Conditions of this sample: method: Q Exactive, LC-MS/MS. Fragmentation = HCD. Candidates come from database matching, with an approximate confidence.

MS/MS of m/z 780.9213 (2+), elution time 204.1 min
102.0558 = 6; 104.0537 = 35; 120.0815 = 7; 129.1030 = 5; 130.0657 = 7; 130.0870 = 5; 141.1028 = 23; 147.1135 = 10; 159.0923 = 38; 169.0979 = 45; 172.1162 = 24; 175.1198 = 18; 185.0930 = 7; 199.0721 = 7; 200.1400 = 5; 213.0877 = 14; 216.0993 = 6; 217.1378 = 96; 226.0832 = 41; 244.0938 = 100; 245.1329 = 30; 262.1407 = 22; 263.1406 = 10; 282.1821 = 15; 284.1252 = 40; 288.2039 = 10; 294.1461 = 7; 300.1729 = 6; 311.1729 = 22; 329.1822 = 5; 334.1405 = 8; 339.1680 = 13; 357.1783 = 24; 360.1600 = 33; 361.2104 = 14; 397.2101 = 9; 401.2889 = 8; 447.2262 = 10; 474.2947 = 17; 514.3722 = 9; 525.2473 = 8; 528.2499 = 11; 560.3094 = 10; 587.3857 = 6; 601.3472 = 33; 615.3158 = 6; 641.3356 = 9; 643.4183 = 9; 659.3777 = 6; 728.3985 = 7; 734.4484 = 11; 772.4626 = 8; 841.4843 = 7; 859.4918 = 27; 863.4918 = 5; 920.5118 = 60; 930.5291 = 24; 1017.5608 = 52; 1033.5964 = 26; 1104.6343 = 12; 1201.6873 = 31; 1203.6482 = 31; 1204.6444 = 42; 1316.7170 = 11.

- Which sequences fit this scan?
  MLDPAIGEFILVDK 90%

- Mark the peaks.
  y1 (147.1135), y2 (262.1407), y3 (361.2104), y4 (474.2947), y6 (734.4484), y7 (863.4918), y8 (920.5118), y9 (1033.5964), y10 (1104.6343), y11 (1201.6873), y11++ (601.3472), y12 (1316.7170), b2 (245.1329), b3 (360.1600), b5 (528.2499), b6 (641.3356), y1-H2O (129.1030), y1-NH3 (130.0870), a2 (217.1378), int PAI (282.1821), int DPA (284.1252), int GEF (334.1405), int LDPA (397.2101), int IGEF (447.2262), int PAIGEF (615.3158), imm. E (102.0558), imm. M (104.0537), imm. F (120.0815)

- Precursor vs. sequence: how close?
  The calculated value is m/z 780.9207, and the resulting error is +0.7 ppm.

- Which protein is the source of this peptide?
  Fructose-1,6-bisphosphatase 1 (FBP1, P09467), residues 186 to 199.